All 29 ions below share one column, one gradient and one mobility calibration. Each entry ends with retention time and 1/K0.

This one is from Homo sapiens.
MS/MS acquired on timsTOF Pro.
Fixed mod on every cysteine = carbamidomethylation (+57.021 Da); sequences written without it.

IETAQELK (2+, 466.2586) RT 24.4 min; 1/K0 = 0.824
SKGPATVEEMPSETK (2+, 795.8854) RT 28.2 min; 1/K0 = 1.048
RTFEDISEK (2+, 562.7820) RT 24.7 min; 1/K0 = 0.895
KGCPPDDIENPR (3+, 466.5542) RT 22.8 min; 1/K0 = 0.768
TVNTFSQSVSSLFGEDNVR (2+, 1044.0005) RT 78.8 min; 1/K0 = 1.178
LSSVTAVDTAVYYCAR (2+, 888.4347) RT 58.6 min; 1/K0 = 1.117
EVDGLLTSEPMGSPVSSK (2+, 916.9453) RT 61.6 min; 1/K0 = 1.118
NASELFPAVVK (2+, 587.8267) RT 58.9 min; 1/K0 = 0.890
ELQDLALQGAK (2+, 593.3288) RT 46.4 min; 1/K0 = 0.924
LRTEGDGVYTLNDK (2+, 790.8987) RT 34.7 min; 1/K0 = 1.048
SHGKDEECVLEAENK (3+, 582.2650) RT 21.7 min; 1/K0 = 0.853
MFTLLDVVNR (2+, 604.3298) RT 82.3 min; 1/K0 = 0.906
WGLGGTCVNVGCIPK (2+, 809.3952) RT 66.8 min; 1/K0 = 1.044
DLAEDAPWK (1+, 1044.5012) RT 51.2 min; 1/K0 = 1.177
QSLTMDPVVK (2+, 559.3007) RT 44.6 min; 1/K0 = 0.900
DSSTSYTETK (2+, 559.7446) RT 14.6 min; 1/K0 = 0.873
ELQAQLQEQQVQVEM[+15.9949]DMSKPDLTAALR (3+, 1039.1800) RT 74.5 min; 1/K0 = 1.090
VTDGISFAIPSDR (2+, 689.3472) RT 58.0 min; 1/K0 = 0.973
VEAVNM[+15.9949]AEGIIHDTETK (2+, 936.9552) RT 50.3 min; 1/K0 = 1.160
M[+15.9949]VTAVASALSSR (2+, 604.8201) RT 39.8 min; 1/K0 = 0.941
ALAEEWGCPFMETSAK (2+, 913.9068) RT 68.9 min; 1/K0 = 1.111
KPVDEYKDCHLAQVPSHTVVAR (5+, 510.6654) RT 35.9 min; 1/K0 = 0.884
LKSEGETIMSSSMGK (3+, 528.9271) RT 34.1 min; 1/K0 = 0.781
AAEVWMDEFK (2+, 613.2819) RT 62.4 min; 1/K0 = 0.927
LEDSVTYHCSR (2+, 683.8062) RT 23.6 min; 1/K0 = 0.974
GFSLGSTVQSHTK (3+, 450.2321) RT 34.7 min; 1/K0 = 0.763
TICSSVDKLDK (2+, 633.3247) RT 29.6 min; 1/K0 = 0.970
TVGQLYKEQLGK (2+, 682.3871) RT 33.7 min; 1/K0 = 1.013
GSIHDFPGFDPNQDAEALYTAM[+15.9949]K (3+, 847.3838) RT 70.7 min; 1/K0 = 0.968